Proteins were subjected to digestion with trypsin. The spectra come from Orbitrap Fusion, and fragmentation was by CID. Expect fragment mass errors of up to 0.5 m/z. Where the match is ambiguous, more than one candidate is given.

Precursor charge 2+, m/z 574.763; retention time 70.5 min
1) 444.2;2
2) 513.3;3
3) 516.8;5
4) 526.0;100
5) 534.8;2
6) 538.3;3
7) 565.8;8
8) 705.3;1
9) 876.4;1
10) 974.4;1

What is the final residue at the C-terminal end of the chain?
Arginine, symbol R.

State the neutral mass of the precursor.
Evaluating 2 × (m/z − 1.00728) gives 1147.511 Da.

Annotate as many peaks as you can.
y4 538.3
b2 +[+229.1629]-VD 444.2
b6 974.4
b3-H3PO4 513.3
b6-H3PO4 876.4
parent-H3PO4^2 526.0
parent-H2O^2 565.8

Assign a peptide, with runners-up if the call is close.
#1 [+229.1629]-VDS[+79.9663]FTDR | 95%